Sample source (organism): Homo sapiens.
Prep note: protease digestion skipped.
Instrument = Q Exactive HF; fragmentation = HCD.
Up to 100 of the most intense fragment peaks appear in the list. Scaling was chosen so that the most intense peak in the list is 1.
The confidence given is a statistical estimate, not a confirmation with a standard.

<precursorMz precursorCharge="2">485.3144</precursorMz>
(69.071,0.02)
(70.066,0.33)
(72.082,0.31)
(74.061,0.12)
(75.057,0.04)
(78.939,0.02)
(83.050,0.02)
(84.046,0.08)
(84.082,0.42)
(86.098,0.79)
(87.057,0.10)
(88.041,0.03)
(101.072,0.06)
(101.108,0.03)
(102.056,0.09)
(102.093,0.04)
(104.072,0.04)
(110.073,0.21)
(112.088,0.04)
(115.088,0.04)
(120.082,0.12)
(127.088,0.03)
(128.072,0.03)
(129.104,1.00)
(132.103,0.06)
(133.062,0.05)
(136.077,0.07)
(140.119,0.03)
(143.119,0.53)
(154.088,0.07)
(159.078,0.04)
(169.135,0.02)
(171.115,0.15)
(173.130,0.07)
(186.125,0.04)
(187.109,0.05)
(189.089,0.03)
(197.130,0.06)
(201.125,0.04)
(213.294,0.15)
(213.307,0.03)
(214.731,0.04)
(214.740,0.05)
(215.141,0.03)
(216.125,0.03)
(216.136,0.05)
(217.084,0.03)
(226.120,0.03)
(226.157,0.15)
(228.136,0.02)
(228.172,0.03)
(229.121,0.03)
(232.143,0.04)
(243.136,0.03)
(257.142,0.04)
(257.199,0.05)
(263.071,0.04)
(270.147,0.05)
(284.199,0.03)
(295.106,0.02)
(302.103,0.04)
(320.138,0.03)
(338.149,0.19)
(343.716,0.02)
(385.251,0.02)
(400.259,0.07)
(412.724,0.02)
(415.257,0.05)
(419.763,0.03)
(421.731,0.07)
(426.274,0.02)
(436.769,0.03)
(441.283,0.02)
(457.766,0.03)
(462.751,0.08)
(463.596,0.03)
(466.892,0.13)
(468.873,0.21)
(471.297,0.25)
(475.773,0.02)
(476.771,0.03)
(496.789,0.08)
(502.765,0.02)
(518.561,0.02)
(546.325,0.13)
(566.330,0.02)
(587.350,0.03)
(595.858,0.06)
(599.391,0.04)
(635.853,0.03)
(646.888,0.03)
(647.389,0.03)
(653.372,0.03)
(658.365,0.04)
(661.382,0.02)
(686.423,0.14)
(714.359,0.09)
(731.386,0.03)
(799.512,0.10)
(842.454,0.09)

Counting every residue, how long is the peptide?
9 residues.

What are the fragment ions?
y1 +L at 132.103 | y4 +PKN at 471.297 | y5 +K at 599.391 | y6 +S at 686.423 | y6 2+ at 343.716 | y7 +I at 799.512 | y7 2+ at 400.259 | b2 +GI at 171.115 | b3 +I at 284.199 | b8 2+ at 419.763 | y2-H2O at 228.136 | y2-NH3 at 229.121 | a2 at 143.119 | int ISKP at 426.274 | int SKPK at 441.283 | imm. P at 70.066 | imm. K-NH3 at 84.082 | imm. L/I at 86.098 | imm. N at 87.057 | imm. K at 101.108

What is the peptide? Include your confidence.
GIISKPKNL
Confidence in the match: confident, 98%

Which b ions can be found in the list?
b2, b3 and b8.

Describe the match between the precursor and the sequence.
From the calculated m/z, 485.3082, an error of +12.8 ppm follows.